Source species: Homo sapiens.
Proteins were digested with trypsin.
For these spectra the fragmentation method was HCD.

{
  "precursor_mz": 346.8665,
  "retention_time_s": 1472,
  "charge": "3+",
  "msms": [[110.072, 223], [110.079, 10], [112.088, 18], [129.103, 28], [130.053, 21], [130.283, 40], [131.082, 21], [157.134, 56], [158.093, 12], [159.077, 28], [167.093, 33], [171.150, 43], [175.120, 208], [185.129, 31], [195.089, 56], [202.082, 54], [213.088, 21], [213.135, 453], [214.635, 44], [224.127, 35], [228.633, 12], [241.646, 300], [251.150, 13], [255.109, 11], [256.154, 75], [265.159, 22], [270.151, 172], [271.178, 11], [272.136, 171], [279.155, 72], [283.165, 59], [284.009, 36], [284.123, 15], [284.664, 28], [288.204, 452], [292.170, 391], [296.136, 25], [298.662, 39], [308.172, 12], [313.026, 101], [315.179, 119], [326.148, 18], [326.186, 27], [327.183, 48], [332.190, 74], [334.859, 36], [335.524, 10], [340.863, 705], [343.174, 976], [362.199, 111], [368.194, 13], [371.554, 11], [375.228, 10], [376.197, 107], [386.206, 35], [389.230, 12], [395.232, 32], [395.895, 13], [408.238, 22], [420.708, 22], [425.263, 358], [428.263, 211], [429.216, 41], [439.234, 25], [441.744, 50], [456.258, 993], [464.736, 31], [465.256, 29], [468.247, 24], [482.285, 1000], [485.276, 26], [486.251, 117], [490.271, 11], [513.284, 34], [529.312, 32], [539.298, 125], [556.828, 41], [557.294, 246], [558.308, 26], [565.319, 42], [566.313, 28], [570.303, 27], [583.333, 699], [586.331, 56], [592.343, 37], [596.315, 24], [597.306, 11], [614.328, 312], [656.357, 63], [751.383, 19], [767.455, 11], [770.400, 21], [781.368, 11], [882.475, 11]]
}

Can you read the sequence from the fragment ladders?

At charge 3+, a precursor m/z of 346.8665 gives a neutral mass of 1037.578 Da.

Starting from water plus a proton (19.018), the y series reads from the C-terminus:
y1 175.120: +156.102 = R
y2 288.204: +113.084 = L/I
y3 425.263: +137.059 = H
y4 482.285: +57.022 = G
y5 583.333: +101.048 = T
y7 767.455: +184.122 = a gap (could be A + L/I, in either order)
y8 882.475: +115.020 = D
The gap from the last y ion to the whole peptide (MH+) is 156.11, which corresponds to R

Reading the b ions from the N-terminus, with a proton (1.007) as the start:
b2 272.136: +271.129 = a gap (could be D + R, in either order)
b3 343.174: +71.038 = A
b4 456.258: +113.084 = L/I
b6 614.328: +158.070 = a gap (could be A + S, or G + T, in either order)
b7 751.383: +137.055 = H
Subtracting water and the last b ion from MH+: 269.19 = a gap (could be L/I + R, in either order)

The match is the peptide RDALTGHLR. Its calculated mass is 1037.573 Da. The steps do not tell L from I, so the letters chosen there are not shown by the ladders.

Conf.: secure, 99%
Peaks accounted for:
- 110.072: immonium H
- 112.088: immonium R-NH3
- 131.082: int(TG-CO)
- 157.134: int(AL-CO)
- 158.093: y1-NH3
- 159.077: int(TG)
- 167.093: int(GH-CO)
- 175.120: y1
- 185.129: int(AL)
- 195.089: int(GH)
- 213.135: y3++
- 228.633: b4++
- 241.646: y4++
- 251.150: int(HL)
- 255.109: b2-NH3
- 270.151: b5-H2O++
- 271.178: y2-NH3
- 272.136: b2
- 279.155: b5++
- 283.165: y5-H2O++
- 288.204: y2
- 292.170: y5++
- 296.136: int(TGH)
- 298.662: b6-H2O++
- 308.172: int(GHL)
- 315.179: a3
- 326.148: b3-NH3
- 340.863: precursor-H2O+++
- 343.174: b3
- 375.228: y7-H2O++
- 376.197: b7++
- 408.238: y3-NH3
- 425.263: y3
- 428.263: a4
- 439.234: b4-NH3
- 441.744: y8++
- 456.258: b4
- 465.256: y4-NH3
- 482.285: y4
- 539.298: b5-H2O
- 565.319: y5-H2O
- 583.333: y5
- 586.331: a6
- 596.315: b6-H2O
- 597.306: b6-NH3
- 614.328: b6
- 751.383: b7
- 767.455: y7
- 882.475: y8